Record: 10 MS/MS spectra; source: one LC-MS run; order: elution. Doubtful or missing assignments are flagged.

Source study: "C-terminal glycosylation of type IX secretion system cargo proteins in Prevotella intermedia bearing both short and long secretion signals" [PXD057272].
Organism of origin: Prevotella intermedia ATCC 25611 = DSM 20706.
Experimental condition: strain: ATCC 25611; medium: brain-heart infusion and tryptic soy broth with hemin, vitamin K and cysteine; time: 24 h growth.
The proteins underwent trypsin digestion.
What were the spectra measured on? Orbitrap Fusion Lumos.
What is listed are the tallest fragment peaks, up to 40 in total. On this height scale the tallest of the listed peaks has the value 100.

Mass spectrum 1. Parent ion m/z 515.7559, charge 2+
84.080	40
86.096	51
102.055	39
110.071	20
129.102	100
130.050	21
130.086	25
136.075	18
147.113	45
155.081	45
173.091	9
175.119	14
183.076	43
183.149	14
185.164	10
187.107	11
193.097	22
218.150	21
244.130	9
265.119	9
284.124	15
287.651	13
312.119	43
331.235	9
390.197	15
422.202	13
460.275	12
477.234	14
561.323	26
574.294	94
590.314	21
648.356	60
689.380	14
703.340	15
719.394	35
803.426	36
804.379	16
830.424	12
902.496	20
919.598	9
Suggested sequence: EAE[-18.0106]ASTELAK
Chance of being right: 0.60
Competing matches: E[-18.0106]AEASTELAK - 0.30
Too few site-determining ions to place the modification firmly.
Neutral mass: 1029.497 Da
Marked peaks for the leading candidate:
- 84.080: imm(K-NH3)
- 86.096: imm(L/I)
- 102.055: a1
- 129.102: y1-H2O
- 130.086: y1-NH3
- 147.113: y1
- 173.091: a2
- 183.076: b2-H2O
- 218.150: y2
- 284.124: a3
- 312.119: b3
- 331.235: y3
- 460.275: y4
- 561.323: y5
- 648.356: y6
- 719.394: y7
- 830.424: y8

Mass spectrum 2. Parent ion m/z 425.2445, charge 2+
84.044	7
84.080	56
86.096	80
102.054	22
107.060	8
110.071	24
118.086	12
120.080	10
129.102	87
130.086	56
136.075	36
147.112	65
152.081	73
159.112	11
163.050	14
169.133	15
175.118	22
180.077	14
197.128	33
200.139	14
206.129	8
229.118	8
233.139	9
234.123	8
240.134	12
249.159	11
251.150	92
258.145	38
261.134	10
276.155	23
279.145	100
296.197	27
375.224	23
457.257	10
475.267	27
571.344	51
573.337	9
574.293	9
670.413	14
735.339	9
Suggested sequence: [+42.0106]-HVPVVEK
Chance of being right: 0.85
Competing matches: another sequence or form - 0.15
Mods: acetylation on the N-terminus | Formula: C39H64N10O11 | Calculated monoisotopic mass: 848.4756 Da | Neutral mass: 848.474 Da
Marked peaks:
- 84.044: imm(E-H2O)
- 84.080: imm(K-NH3)
- 102.054: imm(E)
- 110.071: imm(H)
- 129.102: y1-H2O
- 130.086: y1-NH3
- 147.112: y1
- 152.081: a1
- 169.133: int. VP-CO
- 180.077: b1
- 197.128: int. VP
- 229.118: int. VE
- 251.150: a2
- 258.145: y2-H2O
- 261.134: b2-H2O
- 276.155: y2
- 279.145: b2
- 296.197: int. VPV
- 375.224: y3
- 457.257: b4-H2O
- 475.267: b4
- 571.344: y5
- 670.413: y6

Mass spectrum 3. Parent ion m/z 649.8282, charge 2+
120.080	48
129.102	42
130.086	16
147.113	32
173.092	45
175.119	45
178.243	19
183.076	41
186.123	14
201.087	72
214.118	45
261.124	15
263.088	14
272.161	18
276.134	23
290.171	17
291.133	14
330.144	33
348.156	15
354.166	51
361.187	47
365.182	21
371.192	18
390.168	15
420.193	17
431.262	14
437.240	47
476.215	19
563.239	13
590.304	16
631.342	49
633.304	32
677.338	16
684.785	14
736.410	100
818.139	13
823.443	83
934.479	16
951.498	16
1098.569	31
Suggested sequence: [+26.0157]-SSFQSPAHNAVK
Chance of being right: 0.80
Competing matches: another sequence or form - 0.20
Neutral mass: 1297.642 Da
Marked peaks:
- 120.080: imm(F)
- 129.102: y1-H2O
- 130.086: y1-NH3
- 147.113: y1
- 173.092: a2
- 183.076: b2-H2O
- 201.087: b2
- 276.134: int. FQ
- 330.144: b3-H2O
- 348.156: b3
- 431.262: y4
- 476.215: b4
- 590.304: int. PAHNAV
- 736.410: y7
- 823.443: y8
- 934.479: y9-NH3
- 951.498: y9
- 1098.569: y10

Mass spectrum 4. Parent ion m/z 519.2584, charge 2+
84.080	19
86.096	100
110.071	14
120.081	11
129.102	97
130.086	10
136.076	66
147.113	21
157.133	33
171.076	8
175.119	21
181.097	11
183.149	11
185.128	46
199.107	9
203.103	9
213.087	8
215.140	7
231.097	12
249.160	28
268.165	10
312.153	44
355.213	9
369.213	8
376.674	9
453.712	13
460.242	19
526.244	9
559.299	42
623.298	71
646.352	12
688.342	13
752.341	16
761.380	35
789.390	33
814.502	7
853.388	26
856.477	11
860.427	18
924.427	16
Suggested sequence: unassigned
Neutral mass: 1036.502 Da

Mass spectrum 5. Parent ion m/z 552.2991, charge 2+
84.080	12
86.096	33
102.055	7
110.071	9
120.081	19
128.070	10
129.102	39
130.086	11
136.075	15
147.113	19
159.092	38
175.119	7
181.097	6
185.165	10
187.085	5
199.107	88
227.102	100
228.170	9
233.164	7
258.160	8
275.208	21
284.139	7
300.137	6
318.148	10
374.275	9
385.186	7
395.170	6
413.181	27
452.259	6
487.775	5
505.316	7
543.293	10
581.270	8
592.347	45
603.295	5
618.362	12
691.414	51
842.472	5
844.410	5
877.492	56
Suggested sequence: [+26.0157]-EAWVSMVKK
Chance of being right: 0.80
Competing matches: another sequence or form - 0.20
Neutral mass: 1102.584 Da
Marked peaks:
- 84.080: imm(K-NH3)
- 102.055: imm(E)
- 128.070: a1
- 129.102: y1-H2O
- 130.086: y1-NH3
- 147.113: y1
- 159.092: imm(W)
- 199.107: a2
- 227.102: b2
- 228.170: int. VK
- 275.208: y2
- 300.137: int. VSM-H2O
- 318.148: int. VSM
- 374.275: y3
- 385.186: a3
- 395.170: b3-H2O
- 413.181: b3
- 505.316: y4
- 543.293: prec-H2O++
- 581.270: b5-H2O
- 592.347: y5
- 691.414: y6
- 877.492: y7

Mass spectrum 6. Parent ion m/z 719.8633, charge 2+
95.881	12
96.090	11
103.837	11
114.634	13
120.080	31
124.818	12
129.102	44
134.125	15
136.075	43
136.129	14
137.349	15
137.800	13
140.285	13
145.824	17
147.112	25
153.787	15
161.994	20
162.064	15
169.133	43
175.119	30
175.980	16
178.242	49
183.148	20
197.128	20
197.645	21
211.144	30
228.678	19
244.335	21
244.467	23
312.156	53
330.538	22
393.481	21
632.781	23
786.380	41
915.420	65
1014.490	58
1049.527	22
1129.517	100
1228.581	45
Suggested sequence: IPVDVEYASE[+14.0157]FR
Chance of being right: 0.80
Competing matches: another sequence or form - 0.20
Neutral mass: 1437.712 Da
Marked peaks:
- 120.080: imm(F)
- 136.075: imm(Y)
- 169.133: int. PV-CO
- 175.119: y1
- 183.148: a2
- 197.128: int. PV
- 211.144: b2
- 312.156: int. PVD
- 786.380: y6
- 915.420: y7
- 1014.490: y8
- 1129.517: y9
- 1228.581: y10

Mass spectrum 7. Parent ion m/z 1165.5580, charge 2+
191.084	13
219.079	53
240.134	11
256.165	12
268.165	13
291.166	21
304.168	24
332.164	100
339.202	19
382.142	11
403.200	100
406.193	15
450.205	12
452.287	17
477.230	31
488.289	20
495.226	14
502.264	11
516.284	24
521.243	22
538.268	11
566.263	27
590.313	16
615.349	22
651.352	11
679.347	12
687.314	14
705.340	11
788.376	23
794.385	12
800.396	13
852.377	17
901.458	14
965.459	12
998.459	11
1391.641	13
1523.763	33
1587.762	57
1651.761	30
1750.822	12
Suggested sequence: M[+15.9949]ALALYPVSM[+31.9898]QQIMDIADSGK
Chance of being right: 0.55
Competing matches: M[+15.9949]ALALYPVSMQQIM[+31.9898]DIADSGK - 0.30
Too few site-determining ions to place the modification firmly.
Neutral mass: 2329.101 Da
Marked peaks for the leading candidate:
- 191.084: a2
- 219.079: b2
- 256.165: int. ALA
- 268.165: b3-CH4SO
- 291.166: y3
- 304.168: a3
- 332.164: b3
- 339.202: b4-CH4SO
- 403.200: b4
- 406.193: y4
- 452.287: b5-CH4SO
- 477.230: y5
- 488.289: a5
- 516.284: b5
- 590.313: y6
- 615.349: b6-CH4SO
- 651.352: a6
- 679.347: b6
- 705.340: y7
- 1651.761: y15

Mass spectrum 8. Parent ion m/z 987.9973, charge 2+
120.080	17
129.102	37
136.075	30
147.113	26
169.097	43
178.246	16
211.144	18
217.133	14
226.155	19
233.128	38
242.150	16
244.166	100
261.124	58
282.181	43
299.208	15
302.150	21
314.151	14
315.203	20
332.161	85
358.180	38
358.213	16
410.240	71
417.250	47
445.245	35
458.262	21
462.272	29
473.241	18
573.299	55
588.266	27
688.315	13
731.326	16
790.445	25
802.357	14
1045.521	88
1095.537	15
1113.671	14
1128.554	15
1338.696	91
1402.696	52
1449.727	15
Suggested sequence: YPALQPLM[+15.9949]PFIDDE[+14.0157]APK
Chance of being right: 0.85
Competing matches: another sequence or form - 0.15
Mods: oxidation on M8 and methylation on E14 | Formula: C92H139N19O27S | Calculated monoisotopic mass: 1973.9809 Da | Neutral mass: 1973.980 Da
Marked peaks:
- 120.080: imm(F)
- 129.102: y1-H2O
- 136.075: imm(Y)
- 147.113: y1
- 169.097: int. PA
- 211.144: int. PL
- 226.155: y2-H2O
- 233.128: a2
- 242.150: int. LQ
- 244.166: y2
- 261.124: b2
- 282.181: int. PAL
- 314.151: b3-H2O
- 315.203: y3
- 332.161: b3
- 358.180: int. PLM[+15.9949]
- 358.213: int. PFI
- 410.240: int. PALQ
- 417.250: a4
- 445.245: b4
- 458.262: y4
- 473.241: int. PFID
- 573.299: b5
- 588.266: y10-NH3++
- 688.315: y6
- 731.326: int. PFIDDE[+14.0157]
- 1045.521: y9
- 1128.554: y10-CH4SO
- 1338.696: y12-CH4SO
- 1402.696: b12

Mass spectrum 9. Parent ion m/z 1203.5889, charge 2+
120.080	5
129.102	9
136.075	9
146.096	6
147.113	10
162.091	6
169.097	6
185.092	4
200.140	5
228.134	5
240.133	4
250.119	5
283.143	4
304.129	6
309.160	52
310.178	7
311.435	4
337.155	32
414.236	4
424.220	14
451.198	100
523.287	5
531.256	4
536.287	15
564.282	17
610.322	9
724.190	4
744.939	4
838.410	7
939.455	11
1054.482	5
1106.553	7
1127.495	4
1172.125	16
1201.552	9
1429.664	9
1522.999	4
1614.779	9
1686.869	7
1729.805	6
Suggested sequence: [+26.0157]-FYNIIDGKEVFDTNNSVNYK
Chance of being right: 0.90
Mods: an acetaldehyde adduct on the N-terminus | Calculated monoisotopic mass: 2405.1539 Da | Neutral mass: 2405.163 Da
Marked peaks:
- 120.080: imm(F)
- 129.102: y1-H2O
- 136.075: imm(Y)
- 146.096: a1
- 147.113: y1
- 200.140: int. NI-CO
- 228.134: int. NI
- 309.160: a2
- 310.178: y2
- 337.155: b2
- 414.236: int. IDGK
- 424.220: y3
- 451.198: b3
- 523.287: y4
- 536.287: a4
- 564.282: b4
- 610.322: y5
- 838.410: y7
- 939.455: y8
- 1054.482: y9
- 1106.553: b9
- 1201.552: y10
- 1429.664: y12
- 1614.779: y14
- 1729.805: y15

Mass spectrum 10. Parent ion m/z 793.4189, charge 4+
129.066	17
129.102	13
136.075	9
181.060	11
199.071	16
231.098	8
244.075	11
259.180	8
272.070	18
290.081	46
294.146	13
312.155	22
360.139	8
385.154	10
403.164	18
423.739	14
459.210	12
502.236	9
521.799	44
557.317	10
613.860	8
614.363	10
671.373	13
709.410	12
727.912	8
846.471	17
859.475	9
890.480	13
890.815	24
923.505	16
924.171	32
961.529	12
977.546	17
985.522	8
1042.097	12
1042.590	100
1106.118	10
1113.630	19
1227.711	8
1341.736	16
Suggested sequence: [+42.0106]-SC[+57.0215]IVTEEVEKGIESLIDLAPVHNLGHLR
Chance of being right: 0.40
Competing matches: another sequence or form - 0.60
Neutral mass: 3169.646 Da
Marked peaks:
- 231.098: int. TE
- 272.070: b2-H2O
- 290.081: b2
- 360.139: int. TEE
- 385.154: b3-H2O
- 403.164: b3
- 423.739: y7++
- 459.210: int. VTEE
- 502.236: b4
- 521.799: y9++
- 557.317: y10++
- 613.860: y11++
- 614.363: y11++ 13C
- 671.373: y12++
- 709.410: y6
- 727.912: y13++
- 846.471: y7
- 890.480: y24+++
- 890.815: y24+++ 13C
- 923.505: y25+++
- 977.546: y18++
- 1042.590: y9
- 1106.118: y20++
- 1113.630: y10
- 1341.736: y12